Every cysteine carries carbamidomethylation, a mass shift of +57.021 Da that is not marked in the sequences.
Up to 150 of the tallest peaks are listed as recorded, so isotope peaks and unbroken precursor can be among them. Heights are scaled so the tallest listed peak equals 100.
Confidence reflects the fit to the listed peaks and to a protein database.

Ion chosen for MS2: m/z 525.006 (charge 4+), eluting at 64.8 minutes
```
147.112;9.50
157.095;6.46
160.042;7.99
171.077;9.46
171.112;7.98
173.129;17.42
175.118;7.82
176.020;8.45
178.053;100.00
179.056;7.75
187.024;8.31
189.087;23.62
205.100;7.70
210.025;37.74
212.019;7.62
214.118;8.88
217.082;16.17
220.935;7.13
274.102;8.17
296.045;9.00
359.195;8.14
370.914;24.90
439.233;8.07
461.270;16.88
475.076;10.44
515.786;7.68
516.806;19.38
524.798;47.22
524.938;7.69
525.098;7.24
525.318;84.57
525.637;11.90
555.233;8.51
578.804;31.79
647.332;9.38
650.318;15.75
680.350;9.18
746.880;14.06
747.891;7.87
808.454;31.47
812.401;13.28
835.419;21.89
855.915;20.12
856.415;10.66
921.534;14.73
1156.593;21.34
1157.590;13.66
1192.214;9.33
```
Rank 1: SEGLSMAQHPGLSSGPEKER
P(correct): 0.90
Modified residues: none; Chemical formula: C86H141N27O32S; Calculated monoisotopic mass: 2095.9957 Da; Explained intensity: 23%; Organism: Homo sapiens; Measured neutral mass: 2095.995 Da; Residues whose order the peaks leave open: S1-E2, A7-Q8, P10-E19
Fragment matches: 175.118 = y1; 189.087 = a2; 217.082 = b2; 274.102 = b3; 578.804 = y11++; 647.332 = y12++; 746.880 = y14++; 812.401 = y15++; 855.915 = y16++; 856.415 = y16++ isotope; 1156.593 = y11; 1157.590 = y11 isotope

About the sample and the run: Species listed for the study: Homo sapiens and Mus musculus. Enzyme: trypsin. Instrument: Q Exactive.